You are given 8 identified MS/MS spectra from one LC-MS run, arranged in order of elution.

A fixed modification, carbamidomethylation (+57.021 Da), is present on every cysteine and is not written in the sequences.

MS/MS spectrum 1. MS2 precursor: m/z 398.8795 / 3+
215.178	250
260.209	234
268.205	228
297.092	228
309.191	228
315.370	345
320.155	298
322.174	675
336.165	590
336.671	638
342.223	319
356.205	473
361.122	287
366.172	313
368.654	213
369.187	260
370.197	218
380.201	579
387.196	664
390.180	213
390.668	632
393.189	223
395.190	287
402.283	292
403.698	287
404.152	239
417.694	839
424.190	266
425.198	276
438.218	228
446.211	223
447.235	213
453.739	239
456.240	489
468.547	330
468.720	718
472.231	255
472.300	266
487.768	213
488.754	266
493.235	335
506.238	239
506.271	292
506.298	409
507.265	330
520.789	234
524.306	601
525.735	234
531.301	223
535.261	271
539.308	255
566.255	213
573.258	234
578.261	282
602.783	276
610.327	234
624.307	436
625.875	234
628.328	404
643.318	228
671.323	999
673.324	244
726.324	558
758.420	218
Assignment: TREFHYTIK, high
PTMs: none | Precursor mass error: -2.2 ppm | Share of listed intensity explained: 20%
Annotated peaks: 524.306: y4+, 387.196: b3+, 671.323: b5+, 336.165: b5++, 417.694: b6++, 506.298: y4-H2O+, 369.187: b3-H2O+

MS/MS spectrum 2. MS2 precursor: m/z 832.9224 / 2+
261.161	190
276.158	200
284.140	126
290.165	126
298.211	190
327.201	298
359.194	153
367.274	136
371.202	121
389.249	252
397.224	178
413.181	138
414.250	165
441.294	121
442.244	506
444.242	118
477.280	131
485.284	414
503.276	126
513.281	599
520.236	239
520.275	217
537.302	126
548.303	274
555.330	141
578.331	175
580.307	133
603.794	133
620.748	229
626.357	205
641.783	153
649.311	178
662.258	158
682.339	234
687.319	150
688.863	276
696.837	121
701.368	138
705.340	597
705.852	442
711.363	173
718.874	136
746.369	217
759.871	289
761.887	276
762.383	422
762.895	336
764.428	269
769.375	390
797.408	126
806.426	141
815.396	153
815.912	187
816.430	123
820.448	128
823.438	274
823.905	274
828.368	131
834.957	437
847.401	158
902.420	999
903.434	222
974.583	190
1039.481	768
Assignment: AALWAIHGYYKDEK, very high
PTMs: none | Precursor mass error: -3.4 ppm | Share of listed intensity explained: 44%
Annotated peaks: 276.158: y2+, 682.339: y5+, 902.420: y7+, 1039.481: y8+, 520.236: y8++, 705.340: y11++, 761.887: y12++, 797.408: y13++, 442.244: b4+, 513.281: b5+, 626.357: b6+, 820.448: b8+, 759.871: b13++, 828.368: y6-NH3+, 603.794: y10-NH3++, 696.837: y11-NH3++, 414.250: a4+, 485.284: a5+, 823.905: p-H2O++, 762.383: y12++ isotope

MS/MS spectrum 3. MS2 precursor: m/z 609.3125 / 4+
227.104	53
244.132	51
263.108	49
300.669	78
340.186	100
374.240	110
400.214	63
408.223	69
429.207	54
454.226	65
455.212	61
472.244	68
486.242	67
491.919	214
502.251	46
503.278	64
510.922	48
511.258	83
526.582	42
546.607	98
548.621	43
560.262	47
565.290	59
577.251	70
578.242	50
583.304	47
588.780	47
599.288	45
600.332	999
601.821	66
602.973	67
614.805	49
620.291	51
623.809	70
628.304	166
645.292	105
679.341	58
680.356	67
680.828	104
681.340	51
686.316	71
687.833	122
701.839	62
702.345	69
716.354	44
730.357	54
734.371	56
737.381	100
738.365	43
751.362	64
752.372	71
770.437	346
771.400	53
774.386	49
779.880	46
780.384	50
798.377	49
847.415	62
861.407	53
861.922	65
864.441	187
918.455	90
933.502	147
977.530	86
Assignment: LNKDAHFEGKDFVYGLPEINK, very high
PTMs: none | Precursor mass error: -4.9 ppm | Share of listed intensity explained: 45% | Protein match: N-acetyl-gamma-glutamyl-phosphate reductase (argC, A0A444VZZ2) | Residues: 101-121
Annotated peaks: 374.240: y3+, 503.278: y4+, 600.332: y5+, 300.669: y5++, 770.437: y7+, 933.502: y8+, 774.386: y20+++, 679.341: b6+, 340.186: b6++, 628.304: b11++, 701.839: b12++, 751.362: b13++, 861.407: b15++, 244.132: y2-NH3+, 583.304: y5-NH3+, 454.226: b4-NH3+, 429.207: internal NKDA, 702.345: b12++ isotope

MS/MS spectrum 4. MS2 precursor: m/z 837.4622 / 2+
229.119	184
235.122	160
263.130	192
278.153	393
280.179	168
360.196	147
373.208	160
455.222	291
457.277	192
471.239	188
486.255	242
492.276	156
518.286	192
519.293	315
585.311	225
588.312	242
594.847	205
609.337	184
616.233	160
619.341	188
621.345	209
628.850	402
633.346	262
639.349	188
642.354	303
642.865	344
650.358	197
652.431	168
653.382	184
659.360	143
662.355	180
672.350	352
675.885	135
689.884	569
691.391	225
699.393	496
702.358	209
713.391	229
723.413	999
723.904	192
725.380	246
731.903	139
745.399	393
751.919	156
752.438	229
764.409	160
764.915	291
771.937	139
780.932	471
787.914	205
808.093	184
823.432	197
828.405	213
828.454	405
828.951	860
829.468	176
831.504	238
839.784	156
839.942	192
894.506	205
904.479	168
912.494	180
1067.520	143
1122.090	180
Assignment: IDKEVSHIIFTIMK, very high
PTMs: none | Precursor mass error: -7.4 ppm | Share of listed intensity explained: 45%
Annotated peaks: 278.153: y2+, 492.276: y4+, 639.349: y5+, 752.438: y6+, 594.847: y10++, 659.360: y11++, 723.413: y12++, 780.932: y13++, 229.119: b2+, 486.255: b4+, 672.350: b6+, 518.286: b9++, 642.354: b11++, 764.409: b13++, 621.345: y5-H2O+, 650.358: y11-H2O++, 904.479: b8-H2O+, 633.346: b11-H2O++, 689.884: b12-H2O++, 828.454: p-H2O++, 828.951: p-NH3++, 764.915: b13++ isotope

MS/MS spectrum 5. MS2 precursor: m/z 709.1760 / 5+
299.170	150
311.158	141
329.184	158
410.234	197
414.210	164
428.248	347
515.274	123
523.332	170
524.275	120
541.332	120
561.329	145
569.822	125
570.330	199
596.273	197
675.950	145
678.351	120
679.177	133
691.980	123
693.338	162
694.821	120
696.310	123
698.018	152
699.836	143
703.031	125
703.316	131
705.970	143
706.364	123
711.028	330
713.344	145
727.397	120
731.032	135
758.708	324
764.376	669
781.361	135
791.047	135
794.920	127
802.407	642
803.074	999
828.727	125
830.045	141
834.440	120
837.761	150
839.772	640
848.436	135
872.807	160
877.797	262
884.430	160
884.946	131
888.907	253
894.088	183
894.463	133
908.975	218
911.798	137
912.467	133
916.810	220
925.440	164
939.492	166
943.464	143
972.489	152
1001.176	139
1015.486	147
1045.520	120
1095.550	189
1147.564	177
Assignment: LNTVIANADIIITTTGNKDIVLGEHFEQMKDK, high
PTMs: none | Precursor mass error: -1.7 ppm | Share of listed intensity explained: 30%
Annotated peaks: 925.440: y7+, 596.273: y9++, 908.975: y15++, 1095.550: y19++, 764.376: y20+++, 839.772: y22+++, 939.492: y25+++, 1001.176: y27+++, 329.184: b3+, 428.248: b4+, 541.332: b5+, 912.467: b9+, 410.234: b4-H2O+, 523.332: b5-H2O+, 894.463: b9-H2O+, 299.170: internal IAN

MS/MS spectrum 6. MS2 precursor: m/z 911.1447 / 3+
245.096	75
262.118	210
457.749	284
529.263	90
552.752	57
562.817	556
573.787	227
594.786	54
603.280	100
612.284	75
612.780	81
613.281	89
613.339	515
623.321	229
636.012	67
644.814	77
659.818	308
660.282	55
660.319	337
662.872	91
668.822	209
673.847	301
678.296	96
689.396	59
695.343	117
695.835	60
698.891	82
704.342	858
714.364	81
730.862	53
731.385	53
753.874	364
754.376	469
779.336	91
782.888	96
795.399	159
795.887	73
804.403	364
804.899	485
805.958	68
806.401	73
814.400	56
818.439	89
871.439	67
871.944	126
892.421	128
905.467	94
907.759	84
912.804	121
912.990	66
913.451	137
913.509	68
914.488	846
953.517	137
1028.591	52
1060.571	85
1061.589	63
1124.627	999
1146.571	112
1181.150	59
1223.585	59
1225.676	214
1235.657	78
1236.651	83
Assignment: FNPTSMTITETIAVTPLPLSNDAAVK, high
PTMs: none | Precursor mass error: -1.0 ppm | Share of listed intensity explained: 36%
Annotated peaks: 914.488: y9+, 457.749: y9++, 1124.627: y11+, 562.817: y11++, 1225.676: y12+, 613.339: y12++, 662.872: y13++, 1235.657: y24++, 262.118: b2+, 779.336: b7+, 892.421: b8+, 660.282: b6-H2O+, 905.467: p-NH3+++

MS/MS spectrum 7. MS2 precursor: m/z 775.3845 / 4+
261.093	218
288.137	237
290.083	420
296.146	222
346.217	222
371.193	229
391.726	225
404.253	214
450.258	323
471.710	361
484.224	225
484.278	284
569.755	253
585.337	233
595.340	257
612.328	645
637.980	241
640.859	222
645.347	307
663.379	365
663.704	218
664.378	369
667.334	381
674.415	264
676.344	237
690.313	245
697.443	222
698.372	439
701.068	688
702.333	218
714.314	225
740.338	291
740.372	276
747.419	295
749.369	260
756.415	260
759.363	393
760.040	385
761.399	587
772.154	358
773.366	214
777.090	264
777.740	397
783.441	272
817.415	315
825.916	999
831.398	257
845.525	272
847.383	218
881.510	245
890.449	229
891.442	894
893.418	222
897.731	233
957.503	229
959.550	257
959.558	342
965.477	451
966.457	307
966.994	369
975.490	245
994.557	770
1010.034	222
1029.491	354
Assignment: LQLEQLGVCEFMEQSEFADGISALAGKK, high
PTMs: only the fixed ones | Precursor mass error: -0.4 ppm | Share of listed intensity explained: 26%
Annotated peaks: 674.415: y7+, 959.550: y10+, 761.399: y15++, 825.916: y16++, 891.442: y17++, 1029.491: y19++, 484.278: b4+, 612.328: b5+, 881.510: b8+, 645.347: y13-NH3++, 817.415: y16-NH3++, 371.193: internal QLE

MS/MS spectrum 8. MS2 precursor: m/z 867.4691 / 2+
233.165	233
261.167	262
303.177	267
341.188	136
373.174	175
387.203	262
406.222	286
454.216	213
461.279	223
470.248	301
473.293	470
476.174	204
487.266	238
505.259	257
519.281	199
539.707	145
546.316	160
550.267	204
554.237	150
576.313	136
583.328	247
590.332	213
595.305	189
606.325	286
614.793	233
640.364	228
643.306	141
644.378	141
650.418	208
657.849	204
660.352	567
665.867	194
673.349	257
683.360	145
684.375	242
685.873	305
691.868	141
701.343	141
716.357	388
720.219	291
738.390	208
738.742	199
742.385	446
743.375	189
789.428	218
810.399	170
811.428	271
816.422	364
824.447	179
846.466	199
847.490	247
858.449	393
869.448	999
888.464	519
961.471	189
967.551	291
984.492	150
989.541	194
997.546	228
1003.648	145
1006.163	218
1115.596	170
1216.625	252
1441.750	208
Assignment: LFGSITNIDIAEALEK, high
PTMs: none | Precursor mass error: -0.6 ppm | Share of listed intensity explained: 20% | Protein match: Large ribosomal subunit protein bL9 (rplI, A0A444VSQ4) | Residues: 88-103
Annotated peaks: 660.352: y6+, 888.464: y8+, 1115.596: y10+, 1216.625: y11+, 846.466: b8+, 387.203: b4-H2O+, 716.357: b7-NH3+, 1441.750: b14-NH3+, 233.165: a2+, 858.449: p-H2O++

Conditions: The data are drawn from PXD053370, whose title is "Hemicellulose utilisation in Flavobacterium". This sample is of Flavobacterium sp. F52 origin. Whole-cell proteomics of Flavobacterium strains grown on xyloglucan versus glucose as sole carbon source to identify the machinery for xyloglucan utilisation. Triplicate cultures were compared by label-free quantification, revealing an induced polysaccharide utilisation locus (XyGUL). Sample details: strain: DSM2064 (UW101); material: whole cells; medium: minimal A medium with glucose. The protein sample was treated with trypsin for digestion. Instrument: Orbitrap Fusion.